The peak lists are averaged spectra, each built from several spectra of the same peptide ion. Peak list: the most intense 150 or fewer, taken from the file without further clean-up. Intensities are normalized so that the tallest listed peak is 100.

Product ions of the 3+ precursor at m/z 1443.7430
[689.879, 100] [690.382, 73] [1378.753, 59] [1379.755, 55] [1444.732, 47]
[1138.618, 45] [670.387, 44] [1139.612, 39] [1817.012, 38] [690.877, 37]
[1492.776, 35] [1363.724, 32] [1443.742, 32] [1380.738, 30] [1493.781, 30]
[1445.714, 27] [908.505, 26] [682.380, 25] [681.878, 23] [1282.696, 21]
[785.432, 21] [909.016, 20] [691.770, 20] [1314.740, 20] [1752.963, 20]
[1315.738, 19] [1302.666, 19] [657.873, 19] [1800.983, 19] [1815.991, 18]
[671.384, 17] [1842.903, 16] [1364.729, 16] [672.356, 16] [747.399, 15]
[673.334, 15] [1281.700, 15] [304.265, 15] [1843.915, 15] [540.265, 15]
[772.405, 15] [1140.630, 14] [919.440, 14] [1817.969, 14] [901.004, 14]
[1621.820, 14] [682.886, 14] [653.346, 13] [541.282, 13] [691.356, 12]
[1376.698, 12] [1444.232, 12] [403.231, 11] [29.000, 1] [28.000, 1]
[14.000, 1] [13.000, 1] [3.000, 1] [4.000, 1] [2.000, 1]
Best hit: LTVEDLTGGNFTITN(deam)GGVFGSLMSTPIINPPQSAILGM(ox)HAIK
Confidence in the match: 50%
Alternative assignments: LTVEDLTGGN(deam)FTITNGGVFGSLMSTPIINPPQSAILGM(ox)HAIK (confidence 10%)
Too few site-determining ions to place the modification firmly.
Ion assignments, taking the likeliest candidate: b5-H2O at 540.265 | b6-H2O at 653.346 | y13-CH4SO++ at 657.873 | y6 at 672.356 | y13++ at 689.879 | y13++ iso1 at 690.382 | y13++ iso2 at 690.877 | b7 at 772.405 | y7 at 785.432 | y17++ at 908.505 | y17++ iso1 at 909.016 | y12 at 1281.700 | y12 iso1 at 1282.696 | y13-CH4SO at 1314.740 | y13-CH4SO iso1 at 1315.738 | y27++ at 1376.698 | y13 at 1378.753 | y13 iso1 at 1379.755 | y13 iso2 at 1380.738 | parent+++ at 1443.742 | b14-NH3 at 1445.714 | y14 at 1492.776 | y14 iso1 at 1493.781 | y17 at 1815.991 | y17 iso1 at 1817.012

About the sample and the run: Organism: Escherichia coli. Which fragmentation method? HCD.